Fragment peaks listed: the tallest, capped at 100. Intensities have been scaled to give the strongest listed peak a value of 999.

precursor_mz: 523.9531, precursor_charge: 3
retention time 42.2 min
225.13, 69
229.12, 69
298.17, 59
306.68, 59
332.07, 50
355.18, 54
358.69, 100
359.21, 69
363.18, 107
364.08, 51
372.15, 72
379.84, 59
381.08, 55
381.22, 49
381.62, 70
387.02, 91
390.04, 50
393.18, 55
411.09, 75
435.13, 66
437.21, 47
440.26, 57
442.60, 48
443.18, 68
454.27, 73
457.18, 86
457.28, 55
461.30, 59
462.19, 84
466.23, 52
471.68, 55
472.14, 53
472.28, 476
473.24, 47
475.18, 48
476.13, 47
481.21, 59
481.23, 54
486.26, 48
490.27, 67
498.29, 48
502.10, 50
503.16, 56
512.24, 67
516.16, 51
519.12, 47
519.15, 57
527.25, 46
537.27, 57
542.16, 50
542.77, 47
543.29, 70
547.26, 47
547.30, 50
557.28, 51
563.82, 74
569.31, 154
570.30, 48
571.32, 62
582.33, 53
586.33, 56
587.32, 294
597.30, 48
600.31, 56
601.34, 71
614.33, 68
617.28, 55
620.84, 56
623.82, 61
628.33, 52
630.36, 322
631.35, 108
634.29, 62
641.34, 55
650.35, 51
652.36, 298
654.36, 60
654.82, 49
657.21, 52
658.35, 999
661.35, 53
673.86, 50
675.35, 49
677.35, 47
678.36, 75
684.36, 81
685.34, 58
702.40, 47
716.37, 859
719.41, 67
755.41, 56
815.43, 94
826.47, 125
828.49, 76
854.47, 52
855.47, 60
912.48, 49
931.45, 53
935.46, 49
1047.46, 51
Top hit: SRLQ(+0.98)TAPVPM(+15.99)PDLK (low); else SRLQ(+0.98)TAPVP(+15.99)MPDLK (very low)
Fragment annotation, assuming the first: 358.69 = y6^2+, 454.27 = y4-18, 457.18 = int(PM(+15.99)PD), 472.28 = y4, 486.26 = b4, 569.31 = b5-18, 587.32 = b5, 630.36 = a6, 652.36 = y6-64, 658.35 = b6, 716.37 = y6, 755.41 = b7, 815.43 = y7, 826.47 = a8, 854.47 = b8, 912.48 = y8

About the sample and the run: The sample comes from Homo sapiens. Peptides were generated by digestion with trypsin. Tandem mass spectra were obtained on timsTOF Pro.